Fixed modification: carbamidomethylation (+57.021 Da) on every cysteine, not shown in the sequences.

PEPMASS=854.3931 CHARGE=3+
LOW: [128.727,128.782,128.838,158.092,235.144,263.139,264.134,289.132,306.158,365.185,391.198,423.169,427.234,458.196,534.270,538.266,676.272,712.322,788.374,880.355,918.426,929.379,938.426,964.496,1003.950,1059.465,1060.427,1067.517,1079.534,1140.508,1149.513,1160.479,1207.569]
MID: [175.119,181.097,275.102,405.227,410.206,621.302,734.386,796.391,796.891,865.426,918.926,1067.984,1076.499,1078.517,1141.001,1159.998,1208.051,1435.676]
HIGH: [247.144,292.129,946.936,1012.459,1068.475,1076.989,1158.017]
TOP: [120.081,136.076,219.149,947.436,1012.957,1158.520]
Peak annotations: 1012.957 y17++ 13C | 120.081 imm. F | 219.149 a2 | 136.076 imm. Y | 947.436 y16++ 13C | 1012.459 y17++ | 946.936 y16++ | 247.144 b2 | 1158.017 y19++ | 292.129 YQ internal | 796.891 y13++ 13C | 865.426 y7 | 175.119 y1 | 796.391 y13++ | 734.386 y6 | 621.302 y5 | 1435.676 y12 | 405.227 y3 | 410.206 b3 | 918.926 y15++ 13C | 289.132 y2-NH3 | 1207.569 y10 | 1003.950 y17-NH3++ | 964.496 y8 | 1149.513 y19-NH3++ | 918.426 y15++ | 538.266 b4 | 235.144 VY-CO internal | 938.426 y16-NH3++ | 534.270 y4 | 458.196 GEDR internal | 391.198 VYQ internal | 158.092 y1-NH3 | 306.158 y2 | 263.139 VY internal | 264.134 YQ-CO internal | 423.169 YQM internal
Proposed peptides: {"FVYQMGEDRPMENVMLSEVMR": "99%"}
PTMs: none
Elemental formula: C109H173N29O34S4
Theoretical neutral mass: 2560.1583 Da
Explained intensity: 71%
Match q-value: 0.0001
Observed mass: 2560.157 Da
Residues whose order the peaks leave open: F1-V2, E7-D8, P10-M11, E12-N13

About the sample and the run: Sample details: organism: Metallosphaera javensis; material: whole cells; treatment: none (host monoculture). For digestion, trypsin was used. Acquired on Orbitrap Exploris 480 with HCD.